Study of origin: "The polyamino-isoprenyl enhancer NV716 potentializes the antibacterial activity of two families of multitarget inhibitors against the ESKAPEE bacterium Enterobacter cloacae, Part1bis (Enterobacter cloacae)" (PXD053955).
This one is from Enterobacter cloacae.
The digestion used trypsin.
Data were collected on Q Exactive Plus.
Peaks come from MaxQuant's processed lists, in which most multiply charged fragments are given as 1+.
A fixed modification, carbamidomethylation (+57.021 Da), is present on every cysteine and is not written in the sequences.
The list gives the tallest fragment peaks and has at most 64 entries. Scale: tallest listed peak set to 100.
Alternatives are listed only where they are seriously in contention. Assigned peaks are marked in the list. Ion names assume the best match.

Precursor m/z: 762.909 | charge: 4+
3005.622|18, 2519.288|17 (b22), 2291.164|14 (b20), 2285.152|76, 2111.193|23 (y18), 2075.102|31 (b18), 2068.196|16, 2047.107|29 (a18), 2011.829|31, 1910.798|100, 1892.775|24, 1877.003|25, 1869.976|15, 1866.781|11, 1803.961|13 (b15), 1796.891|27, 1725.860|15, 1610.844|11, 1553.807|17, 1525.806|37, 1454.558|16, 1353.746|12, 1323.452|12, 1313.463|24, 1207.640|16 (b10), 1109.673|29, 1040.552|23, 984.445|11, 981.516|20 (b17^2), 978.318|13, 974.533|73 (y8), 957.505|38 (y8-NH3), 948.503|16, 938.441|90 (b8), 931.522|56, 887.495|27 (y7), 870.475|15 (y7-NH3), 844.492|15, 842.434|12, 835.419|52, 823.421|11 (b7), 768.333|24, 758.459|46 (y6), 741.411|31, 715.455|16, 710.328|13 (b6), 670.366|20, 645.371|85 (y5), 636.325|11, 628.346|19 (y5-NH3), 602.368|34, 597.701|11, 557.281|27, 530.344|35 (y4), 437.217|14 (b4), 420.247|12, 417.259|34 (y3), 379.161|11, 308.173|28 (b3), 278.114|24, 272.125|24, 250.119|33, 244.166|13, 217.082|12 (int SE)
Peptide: VAHECILDIRPLKEETGISELDIAK[Carbamyl]R
Confidence: fairly high, 90%
Mods: carbamylation on K25
Monoisotopic mass: 3047.6074 Da
Backbone bonds with an ion: 14 of 25
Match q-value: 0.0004
Residues whose order the peaks leave open: V1-H3, C5-I6, I9-R10, P11-E15, T16-G17, A24-R26